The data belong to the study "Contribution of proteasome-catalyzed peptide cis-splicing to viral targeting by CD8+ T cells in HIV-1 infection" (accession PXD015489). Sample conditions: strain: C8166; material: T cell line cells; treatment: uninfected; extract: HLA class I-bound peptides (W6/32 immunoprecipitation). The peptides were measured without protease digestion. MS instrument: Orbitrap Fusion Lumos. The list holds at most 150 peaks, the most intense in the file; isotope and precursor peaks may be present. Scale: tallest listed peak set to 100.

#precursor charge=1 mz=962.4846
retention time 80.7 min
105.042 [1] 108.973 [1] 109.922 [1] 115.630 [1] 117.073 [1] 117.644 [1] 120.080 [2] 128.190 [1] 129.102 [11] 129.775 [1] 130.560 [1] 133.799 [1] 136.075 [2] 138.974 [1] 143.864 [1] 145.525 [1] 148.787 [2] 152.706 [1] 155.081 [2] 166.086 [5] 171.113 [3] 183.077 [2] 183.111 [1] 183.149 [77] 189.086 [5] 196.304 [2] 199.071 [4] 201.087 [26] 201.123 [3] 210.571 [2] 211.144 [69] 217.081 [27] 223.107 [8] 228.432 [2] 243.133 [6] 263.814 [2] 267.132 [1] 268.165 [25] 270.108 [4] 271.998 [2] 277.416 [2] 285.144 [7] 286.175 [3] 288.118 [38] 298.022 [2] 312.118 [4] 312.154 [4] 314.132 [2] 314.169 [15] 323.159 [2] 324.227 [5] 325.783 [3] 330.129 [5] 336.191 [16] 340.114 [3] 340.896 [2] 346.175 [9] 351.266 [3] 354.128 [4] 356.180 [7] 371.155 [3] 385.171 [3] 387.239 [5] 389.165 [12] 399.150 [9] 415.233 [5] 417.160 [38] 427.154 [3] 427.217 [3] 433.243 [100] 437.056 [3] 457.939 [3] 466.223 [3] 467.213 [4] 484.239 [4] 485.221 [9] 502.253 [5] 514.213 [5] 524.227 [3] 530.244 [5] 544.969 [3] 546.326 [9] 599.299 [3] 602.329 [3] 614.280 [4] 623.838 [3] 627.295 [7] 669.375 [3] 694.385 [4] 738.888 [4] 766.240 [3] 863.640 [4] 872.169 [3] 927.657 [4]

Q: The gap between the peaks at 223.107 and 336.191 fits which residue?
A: It works out to 113.084, which fits leucine or isoleucine (L/I) (residue mass 113.084).

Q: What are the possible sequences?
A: SEAELPLGF (prob. 0.99)

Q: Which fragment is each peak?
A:
mz,ion
120.080,F immonium
166.086,y1
189.086,a2
217.081,b2
223.107,y2
268.165,PLG internal
288.118,b3
312.118,EAE-H2O internal
314.169,AEL internal
324.227,LPL internal
330.129,EAE internal
336.191,y3
389.165,a4
399.150,b4-H2O
415.233,y4-H2O
417.160,b4
433.243,y4
502.253,a5
530.244,b5
546.326,y5
599.299,a6
627.295,b6

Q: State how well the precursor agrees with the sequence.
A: Taking 962.4829 as the calculated m/z, the error equals +1.7 ppm.